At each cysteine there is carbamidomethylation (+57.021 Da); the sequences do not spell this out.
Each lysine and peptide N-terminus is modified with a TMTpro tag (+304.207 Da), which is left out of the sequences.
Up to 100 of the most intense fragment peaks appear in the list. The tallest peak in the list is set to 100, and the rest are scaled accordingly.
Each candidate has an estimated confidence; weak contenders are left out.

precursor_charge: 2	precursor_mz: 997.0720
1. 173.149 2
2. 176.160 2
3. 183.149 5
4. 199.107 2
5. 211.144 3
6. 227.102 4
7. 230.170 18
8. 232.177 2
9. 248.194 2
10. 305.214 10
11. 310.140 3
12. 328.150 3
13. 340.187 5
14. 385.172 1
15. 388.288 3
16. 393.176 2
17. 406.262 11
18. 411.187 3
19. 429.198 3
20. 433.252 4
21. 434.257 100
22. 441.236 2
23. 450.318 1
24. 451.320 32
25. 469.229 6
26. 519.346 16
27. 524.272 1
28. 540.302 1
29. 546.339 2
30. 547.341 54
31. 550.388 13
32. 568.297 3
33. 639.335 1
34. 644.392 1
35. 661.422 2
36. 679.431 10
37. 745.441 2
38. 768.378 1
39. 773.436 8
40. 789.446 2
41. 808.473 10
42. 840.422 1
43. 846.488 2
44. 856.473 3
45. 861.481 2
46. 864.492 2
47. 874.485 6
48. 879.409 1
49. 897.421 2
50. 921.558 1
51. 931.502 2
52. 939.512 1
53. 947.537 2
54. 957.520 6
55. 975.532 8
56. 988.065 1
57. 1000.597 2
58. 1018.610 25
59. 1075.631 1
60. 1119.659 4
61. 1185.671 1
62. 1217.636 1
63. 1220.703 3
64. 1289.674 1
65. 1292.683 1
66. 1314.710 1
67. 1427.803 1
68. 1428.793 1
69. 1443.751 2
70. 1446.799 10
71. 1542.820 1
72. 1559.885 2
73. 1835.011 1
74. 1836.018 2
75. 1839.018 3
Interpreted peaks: int. IP-CO at 183.15, int. TP at 199.11, int. IP at 211.14, int. PE at 227.10, tag ion at 305.21, int. PET-H2O at 310.14, int. PET at 328.15, int. IPE at 340.19, a(1) at 406.26, int. PETT at 429.20, b(1) at 434.26, int. IPET at 441.24, y(1) at 451.32, int. PIEE at 469.23, a(2) at 519.35, b(2) at 547.34, y(2) at 550.39, int. PIEEV at 568.30, int. PETTPI at 639.34, b(3) at 644.39, y(3)-H2O at 661.42, y(3) at 679.43, a(4) at 745.44, b(4) at 773.44, y(4) at 808.47, a(5) at 846.49, b(5)-H2O at 856.47, b(5) at 874.49, y(5) at 921.56, a(6) at 947.54, b(6)-H2O at 957.52, b(6) at 975.53, prec-H2O++ at 988.07, y(6)-H2O at 1000.60, y(6) at 1018.61, y(7) at 1119.66, b(8) at 1185.67, y(8) at 1220.70, b(9) at 1314.71, y(10)-H2O at 1428.79, b(10) at 1443.75, y(10) at 1446.80, b(11) at 1542.82, y(11) at 1559.89
Top candidate: EIPETTPIEEVK
ID confidence: 0.99
Modifications: only the fixed ones | Molecular formula: C77[13C]14H151N15[15N]4O29 | Error: +0.9 ppm | Source protein: La-related protein 4 (LARP4, Q71RC2) | Precursor neutral mass: 1992.129 Da | Residues the ladder does not order: none

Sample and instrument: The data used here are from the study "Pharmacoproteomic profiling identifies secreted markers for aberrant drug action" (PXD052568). The biological material was derived from Homo sapiens. Conditions of this sample: strain: HepaRG. The peptides result from digestion with trypsin.